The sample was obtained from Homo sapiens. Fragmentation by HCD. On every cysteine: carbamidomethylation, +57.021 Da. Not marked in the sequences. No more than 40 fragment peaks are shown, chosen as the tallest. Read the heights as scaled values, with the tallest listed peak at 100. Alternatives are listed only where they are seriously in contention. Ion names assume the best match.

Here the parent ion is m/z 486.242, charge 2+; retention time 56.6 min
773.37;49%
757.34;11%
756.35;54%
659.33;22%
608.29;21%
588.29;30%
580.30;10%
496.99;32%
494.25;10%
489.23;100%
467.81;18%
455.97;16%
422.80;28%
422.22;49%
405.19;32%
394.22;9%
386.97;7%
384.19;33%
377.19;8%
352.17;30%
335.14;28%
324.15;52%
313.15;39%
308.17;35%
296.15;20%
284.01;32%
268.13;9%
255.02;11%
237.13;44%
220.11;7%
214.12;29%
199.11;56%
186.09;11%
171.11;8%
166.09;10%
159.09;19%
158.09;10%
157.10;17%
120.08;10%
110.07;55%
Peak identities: 166.09 [y1 +F]; 352.17 [y2 +W]; 489.23 [y3 +H]; 588.29 [y4 +V]; 659.33 [y5 +A]; 773.37 [y6 +N]; 199.11 [b2 +[+42.0106]-GV]; 313.15 [b3 +N]; 384.19 [b4 +A]; 756.35 [y6-NH3]; 171.11 [a2]; 158.09 [int(NA-CO)]; 186.09 [int(NA)]; 214.12 [int(VN)]; 237.13 [int(VH)]; 296.15 [int(HW-CO)]; 308.17 [int(AVH)]; 324.15 [int(HW)]; 422.22 [int(NAVH)]; 494.25 [int(AVHW)]; 110.07 [imm(H)]; 120.08 [imm(F)]; 159.09 [imm(W)]
ID: [+42.0106]-GVNAVHWF
Probability: 0.99
Alternatives: n/a
Formula: C47H62N12O11; Calculated monoisotopic mass: 970.4661 Da; Matched intensity: 72%; Bonds covered: 6 of 7; From protein: Cryptochrome-1 (CRY1, Q16526); Organism: Homo sapiens; Neutral mass: 970.469 Da